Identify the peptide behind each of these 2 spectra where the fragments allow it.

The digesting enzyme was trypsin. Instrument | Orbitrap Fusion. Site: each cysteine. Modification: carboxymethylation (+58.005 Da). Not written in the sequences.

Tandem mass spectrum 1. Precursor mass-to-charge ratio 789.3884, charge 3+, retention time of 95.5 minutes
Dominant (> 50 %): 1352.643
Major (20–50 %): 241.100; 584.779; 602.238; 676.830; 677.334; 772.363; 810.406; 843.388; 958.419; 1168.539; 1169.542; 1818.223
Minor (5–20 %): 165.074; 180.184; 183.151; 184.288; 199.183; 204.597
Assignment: LLQDEFPGIPSPLDAAVECHR as its M+1 isotope
Assignment confidence: fairly confident
Could also be: none found
Explained intensity: 78%
Peak annotations: y(12) (1352.643), y(10) 2+ (584.779), y(15) 2+ (810.406), y(4) (602.238), y(12) 2+ M+1 (677.334), y(8) (958.419), y(7) (843.388), y(12) 2+ (676.830), y(10) M+1 (1169.542), y(6) (772.363), y(10) (1168.539), a(2) (199.183)

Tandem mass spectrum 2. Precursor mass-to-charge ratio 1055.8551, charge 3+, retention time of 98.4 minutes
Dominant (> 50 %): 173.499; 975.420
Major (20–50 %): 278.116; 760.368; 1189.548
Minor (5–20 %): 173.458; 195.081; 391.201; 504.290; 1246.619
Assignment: YNILPEKEEFPFALGVQTLPQTCDEPK as its M+1 isotope
Assignment confidence: tentative
Could also be: none found
Peak annotations: y(8) (975.420), y(10) (1189.548), b(2) (278.116), b(4) (504.290), b(10)-NH3 (1246.619), b(3) (391.201)